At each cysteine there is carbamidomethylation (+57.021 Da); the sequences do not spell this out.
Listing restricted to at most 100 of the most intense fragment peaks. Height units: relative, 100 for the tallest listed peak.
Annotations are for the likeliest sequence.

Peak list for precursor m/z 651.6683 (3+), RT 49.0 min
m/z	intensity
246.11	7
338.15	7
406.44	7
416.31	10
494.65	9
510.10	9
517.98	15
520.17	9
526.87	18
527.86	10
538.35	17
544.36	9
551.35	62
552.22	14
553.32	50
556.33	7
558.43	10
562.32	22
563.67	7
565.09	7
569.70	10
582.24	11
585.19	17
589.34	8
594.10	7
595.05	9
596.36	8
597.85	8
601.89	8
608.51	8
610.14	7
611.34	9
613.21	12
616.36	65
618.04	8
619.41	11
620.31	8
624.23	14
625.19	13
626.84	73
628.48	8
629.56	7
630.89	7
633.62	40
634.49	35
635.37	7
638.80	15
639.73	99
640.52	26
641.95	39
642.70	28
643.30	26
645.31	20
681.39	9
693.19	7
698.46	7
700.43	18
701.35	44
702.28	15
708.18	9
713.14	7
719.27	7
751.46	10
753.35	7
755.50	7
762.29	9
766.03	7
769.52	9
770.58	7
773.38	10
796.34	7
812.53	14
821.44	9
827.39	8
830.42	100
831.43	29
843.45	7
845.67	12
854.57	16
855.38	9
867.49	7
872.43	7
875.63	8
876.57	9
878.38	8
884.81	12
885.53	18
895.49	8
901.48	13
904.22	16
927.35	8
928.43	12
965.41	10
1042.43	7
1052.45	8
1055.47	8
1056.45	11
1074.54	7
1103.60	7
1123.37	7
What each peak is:
mz,ion
246.11,y2
416.31,y4
701.35,y7
830.42,y8
901.48,y9
494.65,y10^2
538.35,y11^2
638.80,y13^2
827.39,y17^2
878.38,b9
965.41,b10
1052.45,b11
526.87,b11^2
562.32,b12^2
626.84,b13^2
769.52,b16^2
854.57,b18^2
904.22,b19^2
517.98,b11-H2O^2
553.32,b12-H2O^2
702.28,y7 iso1
831.43,y8 iso1
ID: AIDAAHVEASSAEN(+0.98)GIGLVK
Certainty: good
Alternatives: none
Mods: deamidation on N14
Molecular formula: C83H137N23O31
Matched intensity: 33%
Backbone bonds with an ion: 10 of 19
Measured neutral mass: 1951.983 Da

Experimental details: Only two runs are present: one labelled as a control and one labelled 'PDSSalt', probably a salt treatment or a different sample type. Digestion protease: trypsin. Fragmentation used: CID. Low-resolution MS/MS; allow 0.5 m/z on fragment masses.